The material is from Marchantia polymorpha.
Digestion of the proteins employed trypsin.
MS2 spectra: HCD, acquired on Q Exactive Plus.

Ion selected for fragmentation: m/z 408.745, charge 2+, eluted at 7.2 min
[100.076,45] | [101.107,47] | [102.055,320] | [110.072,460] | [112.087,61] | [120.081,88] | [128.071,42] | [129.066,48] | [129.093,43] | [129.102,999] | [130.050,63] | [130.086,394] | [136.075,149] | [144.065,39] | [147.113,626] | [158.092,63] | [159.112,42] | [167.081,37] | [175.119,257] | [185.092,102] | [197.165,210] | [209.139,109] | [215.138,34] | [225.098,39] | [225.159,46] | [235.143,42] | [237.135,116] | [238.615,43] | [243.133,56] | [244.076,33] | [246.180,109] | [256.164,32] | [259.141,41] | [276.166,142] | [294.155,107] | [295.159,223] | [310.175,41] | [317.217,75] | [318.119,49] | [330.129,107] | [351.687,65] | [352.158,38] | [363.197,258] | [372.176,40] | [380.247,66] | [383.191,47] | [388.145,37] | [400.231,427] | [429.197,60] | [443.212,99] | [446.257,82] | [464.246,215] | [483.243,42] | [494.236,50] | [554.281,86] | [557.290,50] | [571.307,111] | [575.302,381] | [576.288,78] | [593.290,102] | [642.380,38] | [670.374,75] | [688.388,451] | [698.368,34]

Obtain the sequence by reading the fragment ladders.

With a charge of 2+, the precursor at m/z 408.745 amounts to 815.475 Da as a neutral molecule.

Series: y; read from: C-terminus; start: water plus a proton (19.018):
y1 147.113: +128.095 = K
y2 246.180: +99.067 = V
y3 317.217: +71.037 = A
y4 446.257: +129.040 = E
y5 575.302: +129.045 = E
y6 688.388: +113.086 = L/I
Mass difference, last y ion to MH+: 128.09 = K

b series | from N-terminus | start H+ (1.007):
b 571.307: +570.300 = a stretch of undetermined residues
b 670.374: +99.067 = V
Remainder from the last b ion to MH+ minus water: 128.10 = K

We match the spectrum to KIEEAVK, calculated mass 815.475 Da. Telling L from I takes more than these masses.

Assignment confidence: high, 99%
Assigned peaks:
* 101.11 = a1
* 102.06 = imm E
* 129.10 = y1-18
* 130.09 = y1-17
* 147.11 = y1
* 225.16 = b2-17
* 246.18 = y2
* 317.22 = y3
* 330.13 = int(EEA)
* 372.18 = int(IEE)
* 400.23 = p-17(2+)
* 429.20 = int(EEAV)
* 443.21 = int(IEEA)
* 446.26 = y4
* 483.24 = b4-17
* 554.28 = b5-17
* 557.29 = y5-18
* 571.31 = b5
* 575.30 = y5
* 642.38 = a6
* 670.37 = b6
* 688.39 = y6